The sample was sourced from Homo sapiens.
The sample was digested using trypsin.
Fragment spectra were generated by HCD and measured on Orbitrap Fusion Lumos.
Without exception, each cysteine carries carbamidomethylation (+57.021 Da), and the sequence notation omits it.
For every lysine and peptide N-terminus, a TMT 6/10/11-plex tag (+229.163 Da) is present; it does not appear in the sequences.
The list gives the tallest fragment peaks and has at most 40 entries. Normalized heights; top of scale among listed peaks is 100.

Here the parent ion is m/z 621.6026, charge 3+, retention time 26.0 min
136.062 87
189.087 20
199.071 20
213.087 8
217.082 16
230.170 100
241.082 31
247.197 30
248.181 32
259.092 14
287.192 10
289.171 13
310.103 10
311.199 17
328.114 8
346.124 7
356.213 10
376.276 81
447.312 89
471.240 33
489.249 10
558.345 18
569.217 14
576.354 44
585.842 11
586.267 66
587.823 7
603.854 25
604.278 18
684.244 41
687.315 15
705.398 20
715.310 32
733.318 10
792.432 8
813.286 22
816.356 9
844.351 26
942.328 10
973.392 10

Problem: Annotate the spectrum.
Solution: 230.170: tag ion, 447.312: y2, 376.276: y1, 586.267: b4-H3PO4, 576.354: y3, 684.244: b4, 471.240: b3-H3PO4, 715.310: b5-H3PO4, 241.082: int. EE-H2O, 844.351: b6-H3PO4, 813.286: b5, 199.071: int. ES-H2O, 705.398: y4, 189.087: int. ES-CO, 558.345: y3-H2O, 217.082: int. ES, 569.217: b3, 259.092: int. EE, 973.392: b7-H3PO4, 287.192: b1, 942.328: b6, 356.213: b2-H3PO4, 792.432: y5, 328.114: int. EES-H2O, 346.124: int. EES

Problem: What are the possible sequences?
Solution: GS[Phospho]DDEEESEEAK [0.99]

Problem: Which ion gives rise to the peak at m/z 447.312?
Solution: The identity of the m/z 447.312 peak is y2: the last 2 residues (AK), charge 1+.

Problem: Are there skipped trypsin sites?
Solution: No site was missed.

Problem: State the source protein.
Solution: Elongation factor 1-beta (EEF1B2, P24534), residues 105 to 116.